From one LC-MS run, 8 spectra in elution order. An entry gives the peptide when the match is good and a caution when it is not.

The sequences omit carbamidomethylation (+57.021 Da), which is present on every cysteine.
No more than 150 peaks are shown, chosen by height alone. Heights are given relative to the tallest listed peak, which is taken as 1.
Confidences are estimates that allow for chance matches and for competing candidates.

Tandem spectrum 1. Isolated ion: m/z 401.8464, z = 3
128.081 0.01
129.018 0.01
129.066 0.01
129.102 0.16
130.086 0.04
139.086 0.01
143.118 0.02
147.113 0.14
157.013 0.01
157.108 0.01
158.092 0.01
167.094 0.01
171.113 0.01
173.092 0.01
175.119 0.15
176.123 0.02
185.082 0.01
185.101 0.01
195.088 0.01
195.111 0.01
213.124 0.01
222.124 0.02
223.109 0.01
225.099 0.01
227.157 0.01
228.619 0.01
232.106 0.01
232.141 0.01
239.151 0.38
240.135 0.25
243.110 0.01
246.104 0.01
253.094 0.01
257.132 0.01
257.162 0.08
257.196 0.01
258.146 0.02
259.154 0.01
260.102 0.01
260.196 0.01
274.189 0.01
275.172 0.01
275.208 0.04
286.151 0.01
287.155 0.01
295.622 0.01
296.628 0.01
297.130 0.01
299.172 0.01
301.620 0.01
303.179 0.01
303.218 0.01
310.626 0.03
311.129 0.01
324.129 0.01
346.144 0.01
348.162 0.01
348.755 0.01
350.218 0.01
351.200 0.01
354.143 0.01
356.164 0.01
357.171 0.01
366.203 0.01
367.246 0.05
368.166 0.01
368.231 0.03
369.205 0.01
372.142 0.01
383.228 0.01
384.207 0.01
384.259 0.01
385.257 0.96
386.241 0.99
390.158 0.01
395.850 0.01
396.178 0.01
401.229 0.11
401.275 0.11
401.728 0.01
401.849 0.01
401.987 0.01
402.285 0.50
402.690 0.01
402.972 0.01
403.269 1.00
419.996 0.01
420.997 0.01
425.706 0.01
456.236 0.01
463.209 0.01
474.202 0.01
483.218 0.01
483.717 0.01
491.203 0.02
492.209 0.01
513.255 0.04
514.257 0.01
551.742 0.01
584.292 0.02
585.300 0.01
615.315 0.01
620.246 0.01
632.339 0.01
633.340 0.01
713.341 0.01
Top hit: THDHEAGSGHR [very likely]
Bond coverage: 9 of 10
Matched peaks:
157.108	y1-18
158.092	y1-17
175.119	y1
176.123	y1+i
185.101	y3^2
228.619	y4^2
246.104	b4^2
257.132	y5^2
301.620	b5-18^2
310.626	b5^2
311.129	b5^2+i
346.144	b6^2
348.162	y7-18^2
354.143	b3
357.171	y7^2
368.166	y10^3
369.205	y3
401.849	precursor^3
425.706	y8^2
456.236	y4
463.209	a4
483.218	y9^2
483.717	y9^2+i
491.203	b4
492.209	b4+i
513.255	y5
514.257	y5+i
551.742	y10^2
584.292	y6
585.300	y6+i
620.246	b5
713.341	y7

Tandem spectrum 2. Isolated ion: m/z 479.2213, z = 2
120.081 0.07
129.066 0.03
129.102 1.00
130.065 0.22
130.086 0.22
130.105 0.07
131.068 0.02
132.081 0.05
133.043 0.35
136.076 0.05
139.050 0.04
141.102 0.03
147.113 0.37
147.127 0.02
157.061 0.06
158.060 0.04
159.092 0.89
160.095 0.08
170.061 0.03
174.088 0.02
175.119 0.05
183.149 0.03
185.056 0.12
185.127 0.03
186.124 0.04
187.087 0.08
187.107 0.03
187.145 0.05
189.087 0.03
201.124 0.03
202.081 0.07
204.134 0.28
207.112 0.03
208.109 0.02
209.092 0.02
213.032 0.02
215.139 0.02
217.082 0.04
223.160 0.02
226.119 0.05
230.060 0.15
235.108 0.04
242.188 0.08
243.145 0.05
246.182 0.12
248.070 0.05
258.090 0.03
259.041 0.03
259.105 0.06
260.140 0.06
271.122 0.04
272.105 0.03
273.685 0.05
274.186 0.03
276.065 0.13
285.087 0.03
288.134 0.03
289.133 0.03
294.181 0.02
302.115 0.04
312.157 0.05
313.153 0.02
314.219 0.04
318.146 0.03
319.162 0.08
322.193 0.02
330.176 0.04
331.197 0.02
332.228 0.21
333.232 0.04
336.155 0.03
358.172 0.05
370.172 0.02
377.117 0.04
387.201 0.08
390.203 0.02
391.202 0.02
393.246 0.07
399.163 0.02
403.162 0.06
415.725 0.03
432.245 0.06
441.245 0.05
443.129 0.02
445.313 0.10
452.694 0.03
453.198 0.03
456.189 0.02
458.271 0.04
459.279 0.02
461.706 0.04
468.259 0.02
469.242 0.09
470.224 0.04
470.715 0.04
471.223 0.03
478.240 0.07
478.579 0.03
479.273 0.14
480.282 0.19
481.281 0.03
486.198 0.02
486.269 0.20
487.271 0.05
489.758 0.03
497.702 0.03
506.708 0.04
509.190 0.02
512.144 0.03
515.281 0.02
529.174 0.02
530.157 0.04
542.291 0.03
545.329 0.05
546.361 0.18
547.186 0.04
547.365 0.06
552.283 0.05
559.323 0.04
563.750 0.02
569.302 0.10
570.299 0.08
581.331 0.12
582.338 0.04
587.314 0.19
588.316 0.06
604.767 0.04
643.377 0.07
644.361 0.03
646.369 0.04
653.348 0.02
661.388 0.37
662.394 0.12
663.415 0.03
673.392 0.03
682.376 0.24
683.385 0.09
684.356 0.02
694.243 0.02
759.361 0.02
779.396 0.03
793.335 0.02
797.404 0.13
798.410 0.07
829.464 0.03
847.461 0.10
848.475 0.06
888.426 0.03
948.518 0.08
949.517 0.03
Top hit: CDTTSFVK [near certain]
Bond coverage: 6 of 7
Matched peaks:
120.081	Imm-F
129.102	y1-18
130.086	y1-17
130.105	y1-18+i
133.043	a1
147.113	y1
246.182	y2
248.070	a2
276.065	b2
318.146	internal TSF-18
336.155	internal TSF
377.117	b3
390.203	y7-18^2
393.246	y3
470.715	precursor-17^2
547.186	b5-18
581.331	y5
582.338	y5+i
682.376	y6
683.385	y6+i
694.243	b6-18
779.396	y7-18
797.404	y7
798.410	y7+i

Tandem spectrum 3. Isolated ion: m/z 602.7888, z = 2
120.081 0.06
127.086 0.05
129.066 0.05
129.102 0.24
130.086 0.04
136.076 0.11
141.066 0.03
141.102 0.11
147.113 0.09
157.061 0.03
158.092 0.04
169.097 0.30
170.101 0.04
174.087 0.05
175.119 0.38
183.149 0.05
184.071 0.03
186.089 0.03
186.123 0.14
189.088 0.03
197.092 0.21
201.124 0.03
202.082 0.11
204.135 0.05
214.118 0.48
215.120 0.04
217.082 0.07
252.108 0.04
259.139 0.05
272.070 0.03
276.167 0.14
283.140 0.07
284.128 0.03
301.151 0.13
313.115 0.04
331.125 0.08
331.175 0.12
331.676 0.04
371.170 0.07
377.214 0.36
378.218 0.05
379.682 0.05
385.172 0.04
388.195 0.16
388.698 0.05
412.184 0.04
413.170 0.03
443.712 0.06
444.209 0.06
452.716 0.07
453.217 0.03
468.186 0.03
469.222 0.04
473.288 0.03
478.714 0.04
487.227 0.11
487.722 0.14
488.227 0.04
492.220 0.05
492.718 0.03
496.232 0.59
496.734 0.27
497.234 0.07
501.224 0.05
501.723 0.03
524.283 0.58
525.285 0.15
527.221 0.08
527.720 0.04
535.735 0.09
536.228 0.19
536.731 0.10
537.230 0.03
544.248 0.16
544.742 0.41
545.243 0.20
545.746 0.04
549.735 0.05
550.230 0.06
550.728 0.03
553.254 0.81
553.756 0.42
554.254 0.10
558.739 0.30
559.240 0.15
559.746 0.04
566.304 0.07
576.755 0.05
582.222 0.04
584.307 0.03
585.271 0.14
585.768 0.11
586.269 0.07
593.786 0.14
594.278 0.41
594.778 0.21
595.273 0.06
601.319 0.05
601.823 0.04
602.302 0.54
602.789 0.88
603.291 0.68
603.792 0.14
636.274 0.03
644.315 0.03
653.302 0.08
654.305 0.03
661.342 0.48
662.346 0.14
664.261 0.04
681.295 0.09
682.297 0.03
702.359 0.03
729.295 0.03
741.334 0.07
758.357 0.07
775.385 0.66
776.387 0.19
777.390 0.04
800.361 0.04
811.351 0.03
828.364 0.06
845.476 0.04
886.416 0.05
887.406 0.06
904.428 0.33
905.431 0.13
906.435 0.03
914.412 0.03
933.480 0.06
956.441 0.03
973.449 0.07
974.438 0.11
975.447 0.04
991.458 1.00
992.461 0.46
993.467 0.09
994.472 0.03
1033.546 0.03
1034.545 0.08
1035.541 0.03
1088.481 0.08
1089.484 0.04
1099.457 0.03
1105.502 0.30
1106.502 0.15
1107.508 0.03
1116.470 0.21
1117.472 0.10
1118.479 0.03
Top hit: VNSENHFTTR [near certain]
Bond coverage: 9 of 9
Matched peaks:
120.081	Imm-F
158.092	y1-17
174.087	internal NS-28
175.119	y1
184.071	internal NS-18
186.123	a2
189.088	internal SE-28
197.092	b2-17
202.082	internal NS
214.118	b2
215.120	b2+i
217.082	internal SE
252.108	internal NH
259.139	y2-17
276.167	y2
283.140	b3-18
284.128	b3-17
301.151	b3
313.115	internal NSE-18
331.125	internal NSE
331.175	y5^2
331.676	y5^2+i
377.214	y3
378.218	y3+i
379.682	y6-17^2
388.195	y6^2
388.698	y6^2+i
412.184	b4-18
413.170	b4-17
443.712	y7-18^2
452.716	y7^2
453.217	y7^2+i
468.186	internal SENH
487.227	y8-18^2
487.722	y8-17^2
488.227	y8-17^2+i
496.232	y8^2
496.734	y8^2+i
497.234	y8^2+2i
524.283	y4
525.285	y4+i
544.248	y9-18^2
544.742	y9-17^2
545.243	y9-17^2+i
545.746	y9-17^2+2i
553.254	y9^2
553.756	y9^2+i
554.254	y9^2+2i
593.786	precursor-18^2
594.278	precursor-17^2
594.778	precursor-17^2+i
602.789	precursor^2
603.291	precursor^2+i
603.792	precursor^2+2i
644.315	y5-17
653.302	a6
654.305	a6+i
661.342	y5
662.346	y5+i
681.295	b6
682.297	b6+i
758.357	y6-17
775.385	y6
776.387	y6+i
777.390	y6+2i
828.364	b7
886.416	y7-18
887.406	y7-17
904.428	y7
905.431	y7+i
906.435	y7+2i
973.449	y8-18
974.438	y8-17
975.447	y8-17+i
991.458	y8
992.461	y8+i
993.467	y8+2i
994.472	y8+3i
1088.481	y9-17
1089.484	y9-17+i
1105.502	y9
1106.502	y9+i
1107.508	y9+2i

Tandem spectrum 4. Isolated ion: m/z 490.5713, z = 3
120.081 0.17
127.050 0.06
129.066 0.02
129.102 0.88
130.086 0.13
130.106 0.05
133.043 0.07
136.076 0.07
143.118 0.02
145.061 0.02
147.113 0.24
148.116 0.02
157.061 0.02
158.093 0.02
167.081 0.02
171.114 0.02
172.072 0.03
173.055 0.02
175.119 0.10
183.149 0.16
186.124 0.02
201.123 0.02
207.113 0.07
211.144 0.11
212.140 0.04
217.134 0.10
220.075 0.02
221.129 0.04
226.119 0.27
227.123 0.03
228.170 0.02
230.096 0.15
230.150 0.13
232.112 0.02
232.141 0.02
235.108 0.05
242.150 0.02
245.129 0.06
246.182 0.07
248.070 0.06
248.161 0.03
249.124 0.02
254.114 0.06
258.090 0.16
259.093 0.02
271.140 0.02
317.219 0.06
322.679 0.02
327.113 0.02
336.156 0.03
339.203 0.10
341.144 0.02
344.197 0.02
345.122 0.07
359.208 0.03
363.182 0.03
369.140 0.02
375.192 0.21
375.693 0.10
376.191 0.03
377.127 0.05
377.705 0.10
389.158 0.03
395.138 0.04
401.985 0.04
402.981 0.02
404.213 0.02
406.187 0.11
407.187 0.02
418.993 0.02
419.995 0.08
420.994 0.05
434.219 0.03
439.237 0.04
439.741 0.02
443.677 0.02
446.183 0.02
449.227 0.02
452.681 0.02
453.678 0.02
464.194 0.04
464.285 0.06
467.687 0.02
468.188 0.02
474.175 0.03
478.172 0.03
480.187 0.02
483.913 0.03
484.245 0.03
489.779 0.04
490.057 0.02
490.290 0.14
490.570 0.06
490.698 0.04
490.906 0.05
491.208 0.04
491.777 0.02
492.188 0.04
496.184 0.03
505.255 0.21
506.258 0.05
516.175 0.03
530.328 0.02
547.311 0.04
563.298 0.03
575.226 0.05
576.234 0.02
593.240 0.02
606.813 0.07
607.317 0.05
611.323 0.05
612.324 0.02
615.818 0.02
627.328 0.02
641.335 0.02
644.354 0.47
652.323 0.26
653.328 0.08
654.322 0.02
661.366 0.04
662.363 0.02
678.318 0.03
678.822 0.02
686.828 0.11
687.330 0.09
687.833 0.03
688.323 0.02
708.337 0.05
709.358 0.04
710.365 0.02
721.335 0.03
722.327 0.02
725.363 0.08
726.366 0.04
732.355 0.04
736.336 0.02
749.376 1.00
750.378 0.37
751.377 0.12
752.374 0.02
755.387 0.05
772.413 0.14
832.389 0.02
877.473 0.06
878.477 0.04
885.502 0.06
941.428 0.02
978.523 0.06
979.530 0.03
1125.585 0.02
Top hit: PCSFTKPFVCAR [near certain]
Bond coverage: 10 of 11
Matched peaks:
120.081	Imm-F
133.043	Imm-C(cam)
158.093	y1-17
175.119	y1
230.096	a2
258.090	b2
259.093	b2+i
327.113	b3-18
336.156	internal SFT
344.197	internal PFV
345.122	b3
375.192	y6^2
375.693	y6^2+i
376.191	y6^2+2i
377.127	internal CSF-18
389.158	y3-17
395.138	internal CSF
406.187	y3
407.187	y3+i
439.237	y7^2
439.741	y7^2+i
464.194	a4
490.570	precursor^3
490.906	precursor^3+i
492.188	b4
496.184	internal CSFT
505.255	y4
506.258	y4+i
563.298	y9^2
575.226	b5-18
576.234	b5-18+i
593.240	b5
606.813	y10^2
607.317	y10^2+i
652.323	y5
653.328	y5+i
678.318	y11-17^2
678.822	y11-17^2+i
686.828	y11^2
687.330	y11^2+i
687.833	y11^2+2i
721.335	b6
732.355	y6-17
749.376	y6
750.378	y6+i
751.377	y6+2i
877.473	y7
878.477	y7+i
978.523	y8
979.530	y8+i
1125.585	y9

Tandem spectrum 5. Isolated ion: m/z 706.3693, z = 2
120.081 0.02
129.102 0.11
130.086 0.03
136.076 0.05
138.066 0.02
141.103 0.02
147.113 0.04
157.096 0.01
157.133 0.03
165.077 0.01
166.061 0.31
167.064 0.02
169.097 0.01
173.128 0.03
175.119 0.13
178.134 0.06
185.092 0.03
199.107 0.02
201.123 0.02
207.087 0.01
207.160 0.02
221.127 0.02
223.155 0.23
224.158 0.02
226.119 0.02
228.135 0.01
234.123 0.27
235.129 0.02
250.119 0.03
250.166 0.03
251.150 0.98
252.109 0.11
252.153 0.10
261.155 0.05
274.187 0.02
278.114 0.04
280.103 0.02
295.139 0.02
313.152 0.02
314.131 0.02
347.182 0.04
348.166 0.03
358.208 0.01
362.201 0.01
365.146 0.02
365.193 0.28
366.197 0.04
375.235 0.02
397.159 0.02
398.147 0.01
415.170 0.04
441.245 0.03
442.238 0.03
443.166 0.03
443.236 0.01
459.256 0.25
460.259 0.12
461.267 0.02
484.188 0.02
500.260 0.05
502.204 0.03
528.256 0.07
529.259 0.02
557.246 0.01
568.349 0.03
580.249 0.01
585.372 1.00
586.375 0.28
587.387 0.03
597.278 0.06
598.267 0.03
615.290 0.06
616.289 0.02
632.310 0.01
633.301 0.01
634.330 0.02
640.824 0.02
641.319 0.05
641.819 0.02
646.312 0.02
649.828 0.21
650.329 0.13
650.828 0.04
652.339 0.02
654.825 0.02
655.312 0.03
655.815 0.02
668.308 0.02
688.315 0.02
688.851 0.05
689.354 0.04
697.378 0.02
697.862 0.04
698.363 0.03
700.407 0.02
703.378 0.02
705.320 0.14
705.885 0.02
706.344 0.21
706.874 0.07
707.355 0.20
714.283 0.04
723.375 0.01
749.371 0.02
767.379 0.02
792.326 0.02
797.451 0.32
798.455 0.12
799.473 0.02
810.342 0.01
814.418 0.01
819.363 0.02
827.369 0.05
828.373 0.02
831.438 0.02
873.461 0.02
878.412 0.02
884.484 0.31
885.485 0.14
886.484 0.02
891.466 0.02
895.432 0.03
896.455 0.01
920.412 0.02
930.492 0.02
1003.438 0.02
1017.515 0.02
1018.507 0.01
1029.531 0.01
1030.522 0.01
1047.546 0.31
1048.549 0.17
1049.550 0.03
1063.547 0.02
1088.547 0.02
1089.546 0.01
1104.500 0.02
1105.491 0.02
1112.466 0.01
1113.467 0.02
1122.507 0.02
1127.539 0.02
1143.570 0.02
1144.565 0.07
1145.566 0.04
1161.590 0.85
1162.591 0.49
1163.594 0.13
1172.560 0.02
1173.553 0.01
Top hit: LHNYSPDPITVR [near certain]
Bond coverage: 9 of 11
Matched peaks:
136.076	Imm-Y
157.096	internal SP-28
173.128	internal TV-28
175.119	y1
185.092	internal SP
201.123	internal TV
223.155	a2
224.158	a2+i
250.119	internal NY-28
251.150	b2
252.109	internal HN
252.153	b2+i
274.187	y2
278.114	internal NY
347.182	b3-18
348.166	b3-17
358.208	y3-17
365.146	internal NYS
365.193	b3
366.197	b3+i
375.235	y3
415.170	internal HNY
500.260	a4
502.204	internal HNYS
528.256	b4
529.259	b4+i
568.349	y5-17
585.372	y5
586.375	y5+i
597.278	b5-18
598.267	b5-17
615.290	b5
616.289	b5+i
640.824	y11-18^2
641.319	y11-17^2
641.819	y11-17^2+i
649.828	y11^2
650.329	y11^2+i
650.828	y11^2+2i
697.862	precursor-17^2
698.363	precursor-17^2+i
797.451	y7
798.455	y7+i
810.342	b7-17
827.369	b7
828.373	b7+i
884.484	y8
885.485	y8+i
886.484	y8+2i
1029.531	y9-18
1030.522	y9-17
1047.546	y9
1048.549	y9+i
1049.550	y9+2i
1143.570	y10-18
1144.565	y10-17
1145.566	y10-17+i
1161.590	y10
1162.591	y10+i
1163.594	y10+2i

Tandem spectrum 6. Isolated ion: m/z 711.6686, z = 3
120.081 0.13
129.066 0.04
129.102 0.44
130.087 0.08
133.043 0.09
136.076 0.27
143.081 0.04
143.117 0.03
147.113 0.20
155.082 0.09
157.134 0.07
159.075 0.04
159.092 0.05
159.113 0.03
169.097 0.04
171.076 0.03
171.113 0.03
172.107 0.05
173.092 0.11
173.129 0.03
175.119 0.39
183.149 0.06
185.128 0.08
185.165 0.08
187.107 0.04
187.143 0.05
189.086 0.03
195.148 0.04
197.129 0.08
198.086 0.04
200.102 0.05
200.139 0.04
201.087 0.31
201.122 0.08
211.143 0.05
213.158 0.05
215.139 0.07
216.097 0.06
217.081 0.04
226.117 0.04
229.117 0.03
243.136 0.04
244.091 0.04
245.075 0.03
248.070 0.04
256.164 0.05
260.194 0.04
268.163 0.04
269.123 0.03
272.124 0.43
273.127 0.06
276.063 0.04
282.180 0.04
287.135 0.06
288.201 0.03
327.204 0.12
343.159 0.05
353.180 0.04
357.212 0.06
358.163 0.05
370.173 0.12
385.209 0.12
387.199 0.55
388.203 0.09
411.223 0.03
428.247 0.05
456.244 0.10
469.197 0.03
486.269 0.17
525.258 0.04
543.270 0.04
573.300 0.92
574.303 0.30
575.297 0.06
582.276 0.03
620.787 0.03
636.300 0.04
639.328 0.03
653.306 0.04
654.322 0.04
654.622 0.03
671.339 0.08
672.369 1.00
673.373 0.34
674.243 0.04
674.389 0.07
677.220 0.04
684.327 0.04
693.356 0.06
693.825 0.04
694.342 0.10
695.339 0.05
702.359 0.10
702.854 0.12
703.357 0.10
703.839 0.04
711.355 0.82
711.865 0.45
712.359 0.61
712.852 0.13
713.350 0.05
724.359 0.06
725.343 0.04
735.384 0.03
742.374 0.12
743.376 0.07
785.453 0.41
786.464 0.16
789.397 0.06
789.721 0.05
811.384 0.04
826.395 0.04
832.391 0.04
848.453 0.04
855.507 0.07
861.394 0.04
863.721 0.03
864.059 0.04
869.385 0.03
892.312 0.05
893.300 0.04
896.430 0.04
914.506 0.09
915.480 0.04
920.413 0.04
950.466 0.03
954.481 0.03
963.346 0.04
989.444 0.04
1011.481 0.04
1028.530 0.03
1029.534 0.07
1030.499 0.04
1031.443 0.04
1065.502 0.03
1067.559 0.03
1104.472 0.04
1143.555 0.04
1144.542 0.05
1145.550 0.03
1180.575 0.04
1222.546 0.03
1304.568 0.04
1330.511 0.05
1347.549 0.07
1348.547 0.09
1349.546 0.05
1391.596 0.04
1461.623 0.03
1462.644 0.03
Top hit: AEALASQASCDNEIVSVPDR at M+1 [very likely]
Bond coverage: 14 of 19
Matched peaks:
133.043	Imm-C(cam)
157.134	internal AL-28
159.075	internal AS
159.113	internal VS-28
169.097	internal VS-18
172.107	internal QA-28
173.092	a2
175.119	y1
185.128	internal AL
185.165	internal IV-28
187.107	internal VS
197.129	internal VP
198.086	internal SQ-18
200.102	internal QA
201.087	b2
213.158	internal IV
215.139	internal EI-28
216.097	internal SQ
243.136	internal EI
244.091	internal NE
248.070	internal SC
256.164	internal ALA
269.123	internal ASQ-18
272.124	b3
273.127	b3+i
276.063	internal CD
287.135	internal ASQ
357.212	a4
370.173	y3-17
385.209	b4
387.199	y3
388.203	y3+i
456.244	b5
486.269	y4
573.300	y5
574.303	y5+i
671.339	b7
672.369	y6
673.373	y6+i
724.359	b8-18
725.343	b8-17
742.374	b8
743.376	b8+i
785.453	y7
989.444	b10
1028.530	y9
1029.534	y9+i
1104.472	b11
1347.549	b13
1348.547	b13+i
1349.546	b13+2i

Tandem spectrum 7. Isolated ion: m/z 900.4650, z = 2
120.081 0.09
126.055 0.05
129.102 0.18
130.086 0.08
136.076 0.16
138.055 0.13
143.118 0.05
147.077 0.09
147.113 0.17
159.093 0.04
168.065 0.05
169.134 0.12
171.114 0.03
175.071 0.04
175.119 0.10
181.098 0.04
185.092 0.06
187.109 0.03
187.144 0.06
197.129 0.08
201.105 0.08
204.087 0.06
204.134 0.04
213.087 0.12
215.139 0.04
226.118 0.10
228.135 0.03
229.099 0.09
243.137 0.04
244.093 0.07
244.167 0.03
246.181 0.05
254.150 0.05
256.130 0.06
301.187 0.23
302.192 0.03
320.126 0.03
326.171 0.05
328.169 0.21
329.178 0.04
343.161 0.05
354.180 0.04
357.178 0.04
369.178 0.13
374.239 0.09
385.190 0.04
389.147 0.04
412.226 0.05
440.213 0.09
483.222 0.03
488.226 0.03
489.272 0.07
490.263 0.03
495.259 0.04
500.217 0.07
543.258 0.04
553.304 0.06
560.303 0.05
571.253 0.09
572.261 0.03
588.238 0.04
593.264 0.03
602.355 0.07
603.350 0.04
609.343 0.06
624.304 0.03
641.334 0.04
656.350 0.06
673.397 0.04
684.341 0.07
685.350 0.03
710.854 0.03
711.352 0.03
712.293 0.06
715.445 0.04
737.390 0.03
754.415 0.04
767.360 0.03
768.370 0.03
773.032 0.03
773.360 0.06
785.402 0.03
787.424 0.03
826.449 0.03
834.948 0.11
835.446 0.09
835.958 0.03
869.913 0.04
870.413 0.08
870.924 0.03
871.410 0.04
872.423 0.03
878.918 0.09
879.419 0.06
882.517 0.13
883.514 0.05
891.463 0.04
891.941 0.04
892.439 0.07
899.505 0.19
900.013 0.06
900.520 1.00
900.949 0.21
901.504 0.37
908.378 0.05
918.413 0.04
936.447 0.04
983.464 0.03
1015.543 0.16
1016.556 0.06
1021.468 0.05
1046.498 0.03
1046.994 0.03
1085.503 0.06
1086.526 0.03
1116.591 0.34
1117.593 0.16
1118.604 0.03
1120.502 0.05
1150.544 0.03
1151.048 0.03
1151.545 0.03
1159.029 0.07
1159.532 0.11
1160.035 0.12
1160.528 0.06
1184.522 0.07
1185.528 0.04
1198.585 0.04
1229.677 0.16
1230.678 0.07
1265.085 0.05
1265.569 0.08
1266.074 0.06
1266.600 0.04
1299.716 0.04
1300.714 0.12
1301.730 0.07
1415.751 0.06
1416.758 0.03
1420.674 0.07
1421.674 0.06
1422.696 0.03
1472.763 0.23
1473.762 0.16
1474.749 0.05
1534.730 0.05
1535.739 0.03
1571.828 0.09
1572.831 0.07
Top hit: MPVGDAITGN[Deamidated]QILDQVK [toss-up]; alternatively MPVGDAITGNQ[Deamidated]ILDQVK [toss-up]
These differ only in where the modification sits.
Matched peaks under the best match:
129.102	y1-18
130.086	y1-17
147.113	y1
201.105	a2
229.099	b2
244.093	internal GDA
246.181	y2
254.150	internal PVG
328.169	b3
343.161	internal DQV
357.178	internal N[Deamidated]QI
369.178	internal PVGD
374.239	y3
385.190	b4
440.213	internal PVGDA
489.272	y4
500.217	b5
543.258	a6
571.253	b6
572.261	b6+i
602.355	y5
684.341	b7
685.350	b7+i
715.445	y6
834.948	y16^2
835.446	y16^2+i
891.463	precursor-18^2
891.941	precursor-17^2
892.439	precursor-17^2+i
1015.543	y9
1085.503	b11
1116.591	y10
1117.593	y10+i
1118.604	y10+2i
1198.585	b12
1229.677	y11
1230.678	y11+i
1300.714	y12
1415.751	y13
1416.758	y13+i
1472.763	y14
1473.762	y14+i
1571.828	y15
1572.831	y15+i

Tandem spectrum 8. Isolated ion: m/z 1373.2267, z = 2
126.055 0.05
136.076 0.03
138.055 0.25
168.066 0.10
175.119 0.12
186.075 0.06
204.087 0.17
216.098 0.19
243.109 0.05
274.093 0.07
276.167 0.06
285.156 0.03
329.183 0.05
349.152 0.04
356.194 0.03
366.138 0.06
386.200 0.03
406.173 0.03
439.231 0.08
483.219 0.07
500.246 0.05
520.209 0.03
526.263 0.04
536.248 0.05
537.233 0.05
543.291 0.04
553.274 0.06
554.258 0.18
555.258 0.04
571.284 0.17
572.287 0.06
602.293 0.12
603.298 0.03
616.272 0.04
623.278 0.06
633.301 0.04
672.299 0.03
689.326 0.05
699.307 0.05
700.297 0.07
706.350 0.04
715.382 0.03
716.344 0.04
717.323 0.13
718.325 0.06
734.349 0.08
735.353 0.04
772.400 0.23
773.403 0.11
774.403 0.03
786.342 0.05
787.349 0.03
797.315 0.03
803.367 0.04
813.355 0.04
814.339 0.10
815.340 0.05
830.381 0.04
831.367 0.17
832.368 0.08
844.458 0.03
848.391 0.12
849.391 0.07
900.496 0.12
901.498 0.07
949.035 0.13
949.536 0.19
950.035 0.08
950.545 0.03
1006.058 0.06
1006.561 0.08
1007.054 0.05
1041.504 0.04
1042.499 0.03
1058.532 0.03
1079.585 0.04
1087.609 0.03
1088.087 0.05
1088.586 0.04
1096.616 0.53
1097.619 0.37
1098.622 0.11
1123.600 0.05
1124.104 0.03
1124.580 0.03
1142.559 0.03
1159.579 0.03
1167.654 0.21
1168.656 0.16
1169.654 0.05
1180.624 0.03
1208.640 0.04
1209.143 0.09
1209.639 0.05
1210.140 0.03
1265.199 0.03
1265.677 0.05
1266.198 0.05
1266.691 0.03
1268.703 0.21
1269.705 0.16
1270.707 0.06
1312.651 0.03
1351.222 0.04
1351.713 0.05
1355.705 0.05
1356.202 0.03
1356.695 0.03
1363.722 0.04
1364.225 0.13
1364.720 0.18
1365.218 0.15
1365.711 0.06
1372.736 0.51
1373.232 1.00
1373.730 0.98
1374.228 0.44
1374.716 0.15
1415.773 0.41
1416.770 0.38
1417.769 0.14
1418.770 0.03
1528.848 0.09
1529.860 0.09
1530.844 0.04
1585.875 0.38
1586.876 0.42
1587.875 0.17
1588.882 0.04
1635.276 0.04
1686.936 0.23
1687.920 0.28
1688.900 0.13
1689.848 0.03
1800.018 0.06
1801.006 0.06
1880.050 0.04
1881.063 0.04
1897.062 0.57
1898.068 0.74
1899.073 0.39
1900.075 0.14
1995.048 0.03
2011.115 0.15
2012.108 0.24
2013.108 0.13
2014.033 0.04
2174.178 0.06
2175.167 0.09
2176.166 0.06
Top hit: TNIGNAYNPLTGIFTAPVKGLYYTR at M+1 [near certain]
Bond coverage: 22 of 24
Matched peaks:
136.076	Imm-Y
175.119	y1
216.098	b2
243.109	internal GNA
276.167	y2
285.156	internal NIG
329.183	b3
349.152	internal NAY
356.194	internal IGNA
386.200	b4
406.173	internal GNAY
439.231	y3
483.219	b5-17
500.246	b5
543.291	a6
553.274	b6-18
554.258	b6-17
555.258	b6-17+i
571.284	b6
572.287	b6+i
602.293	y4
603.298	y4+i
706.350	a7
715.382	y5
716.344	b7-18
717.323	b7-17
718.325	b7-17+i
734.349	b7
735.353	b7+i
772.400	y6
773.403	y6+i
774.403	y6+2i
830.381	b8-18
831.367	b8-17
832.368	b8-17+i
848.391	b8
849.391	b8+i
900.496	y7
901.498	y7+i
949.035	y17^2
949.536	y17^2+i
950.035	y17^2+2i
950.545	y17^2+3i
1006.058	y18^2
1006.561	y18^2+i
1007.054	y18^2+2i
1041.504	b10-17
1042.499	b10-17+i
1058.532	b10
1079.585	y9-17
1096.616	y9
1097.619	y9+i
1098.622	y9+2i
1142.559	b11-17
1159.579	b11
1167.654	y10
1168.656	y10+i
1169.654	y10+2i
1208.640	y22^2
1209.143	y22^2+i
1209.639	y22^2+2i
1210.140	y22^2+3i
1268.703	y11
1269.705	y11+i
1270.707	y11+2i
1312.651	b13-17
1363.722	precursor-18^2
1364.225	precursor-17^2
1364.720	precursor-17^2+i
1365.218	precursor-17^2+2i
1365.711	precursor-17^2+3i
1415.773	y12
1416.770	y12+i
1417.769	y12+2i
1418.770	y12+3i
1528.848	y13
1529.860	y13+i
1585.875	y14
1586.876	y14+i
1587.875	y14+2i
1588.882	y14+3i
1686.936	y15
1800.018	y16
1801.006	y16+i
1880.050	y17-17
1881.063	y17-17+i
1897.062	y17
1898.068	y17+i
1899.073	y17+2i
1900.075	y17+3i
2011.115	y18
2012.108	y18+i
2013.108	y18+2i
2174.178	y19
2175.167	y19+i
2176.166	y19+2i

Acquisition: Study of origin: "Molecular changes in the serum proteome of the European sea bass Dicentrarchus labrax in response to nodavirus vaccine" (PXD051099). Species: Dicentrarchus labrax. Sample details: material: blood serum. The digestion used trypsin. Run on Orbitrap Exploris 480.